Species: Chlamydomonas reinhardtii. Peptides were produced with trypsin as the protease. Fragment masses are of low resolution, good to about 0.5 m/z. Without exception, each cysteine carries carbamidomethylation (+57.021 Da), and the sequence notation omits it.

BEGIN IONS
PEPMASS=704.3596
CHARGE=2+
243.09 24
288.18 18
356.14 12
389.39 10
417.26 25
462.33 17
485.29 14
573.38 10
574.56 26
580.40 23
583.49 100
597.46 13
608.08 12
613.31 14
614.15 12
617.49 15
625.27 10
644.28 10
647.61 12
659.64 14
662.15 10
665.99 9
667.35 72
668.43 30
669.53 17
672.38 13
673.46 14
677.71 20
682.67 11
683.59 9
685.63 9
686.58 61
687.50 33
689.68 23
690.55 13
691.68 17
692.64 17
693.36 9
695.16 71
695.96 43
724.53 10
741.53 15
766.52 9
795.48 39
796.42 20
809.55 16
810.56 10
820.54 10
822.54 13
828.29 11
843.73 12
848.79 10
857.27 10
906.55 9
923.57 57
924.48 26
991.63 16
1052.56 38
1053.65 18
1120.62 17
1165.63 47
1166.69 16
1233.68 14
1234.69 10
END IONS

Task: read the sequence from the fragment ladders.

The precursor appears at m/z 704.3596 with charge 2+; its neutral mass is 1406.705 Da.

y series from the C-terminal end, starting value H2O + H+ (19.018):
y2 288.18: +269.16 = a gap that fits L/I + R (order open)
y3 417.26: +129.08 = E
y4 580.40: +163.14 = Y
y5 667.35: +86.95 = S
y6 795.48: +128.13 = K/Q
y7 923.57: +128.09 = K/Q
y8 1052.56: +128.99 = E
y9 1165.63: +113.07 = L/I
From the last y ion to the intact peptide (MH+): 242.08 = a gap that fits E + L/I, or K/Q + N (order open)

Stepping through the b ions from the N-terminus, beginning from a proton (1.007):
b2 243.09: +242.08 = a gap that fits E + L/I, or K/Q + N (order open)
b3 356.14: +113.05 = L/I
b4 485.29: +129.15 = E
b5 613.31: +128.02 = K/Q
b6 741.53: +128.22 = K/Q
b8 991.63: +250.10 = a gap that fits H + L/I, or S + Y (order open)
b9 1120.62: +128.99 = E
b10 1233.68: +113.06 = L/I
The gap from the last b ion to the whole peptide (MH+, less water) is 156.02, which corresponds to R

From these steps alone: (242.08 Da)LE(K/Q)(K/Q)SYELR. Any L could be I.

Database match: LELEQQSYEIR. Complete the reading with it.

LE accounts for the 242.08 gap (calc. 242.127).
Total: 1406.704 Da calculated, 1406.705 Da from the precursor.

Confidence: confident
Peak annotations:
288.18  y2
417.26  y3
580.40  y4
667.35  y5
795.48  y6
923.57  y7
462.33  y7++
1052.56  y8
1165.63  y9
583.49  y9++
243.09  b2
356.14  b3
485.29  b4
613.31  b5
741.53  b6
991.63  b8
1120.62  b9
1233.68  b10
695.16  parent-H2O++
668.43  y5 isotope
796.42  y6 isotope
924.48  y7 isotope
1053.65  y8 isotope
1166.69  y9 isotope
1234.69  b10 isotope